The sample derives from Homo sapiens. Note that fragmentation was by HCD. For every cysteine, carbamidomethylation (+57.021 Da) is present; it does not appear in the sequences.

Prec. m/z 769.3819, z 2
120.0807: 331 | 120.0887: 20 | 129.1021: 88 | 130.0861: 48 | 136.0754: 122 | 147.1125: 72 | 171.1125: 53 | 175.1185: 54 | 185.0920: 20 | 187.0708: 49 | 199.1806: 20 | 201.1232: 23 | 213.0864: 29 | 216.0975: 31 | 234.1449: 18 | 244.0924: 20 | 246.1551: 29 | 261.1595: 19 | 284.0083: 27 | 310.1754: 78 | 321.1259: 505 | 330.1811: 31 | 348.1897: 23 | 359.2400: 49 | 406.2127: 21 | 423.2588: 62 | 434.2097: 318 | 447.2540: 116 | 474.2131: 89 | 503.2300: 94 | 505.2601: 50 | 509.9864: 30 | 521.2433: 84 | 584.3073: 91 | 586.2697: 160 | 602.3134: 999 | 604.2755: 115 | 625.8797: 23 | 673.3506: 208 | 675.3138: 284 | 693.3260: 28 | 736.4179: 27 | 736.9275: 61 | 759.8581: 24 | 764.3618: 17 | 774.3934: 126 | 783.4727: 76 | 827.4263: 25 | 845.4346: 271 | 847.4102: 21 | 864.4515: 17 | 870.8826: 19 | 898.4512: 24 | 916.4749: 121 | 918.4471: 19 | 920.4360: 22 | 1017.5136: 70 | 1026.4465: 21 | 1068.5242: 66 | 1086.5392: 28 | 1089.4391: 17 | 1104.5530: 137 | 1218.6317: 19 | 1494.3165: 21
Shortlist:
* [+42.0106]-MFLSTAATAPPSSSK [near certain]
Calculated mass: 1536.7494 Da
Error: -0.1 ppm
Cleavages seen: 11 of 14
Protein: Serine/threonine-protein kinase PAK 6 (PAK6, Q9NQU5)
Protein positions: 264-278
Observed mass: 1536.749 Da
Residues whose order the peaks leave open: M1-F2, P11-S13
Peak assignments:
y1	147.11
y2	234.14
y5	505.26
y6	602.31
y7	673.35
y8	774.39
y9	845.43
y10	916.47
y11	1017.51
y12	1104.55
b2	321.13
b3	434.21
b4	521.24
b6	693.33
b7	764.36
y1-H2O	129.10
y1-NH3	130.09
y6-H2O	584.31
y9-H2O	827.43
y12-H2O	1086.54
b4-H2O	503.23
b5-H2O	604.28
b6-H2O	675.31
a3	406.21
int. PS	185.09
int. LS	201.12
int. FL	261.16
int. FLS-H2O	330.18
int. FLS	348.19
immonium F	120.08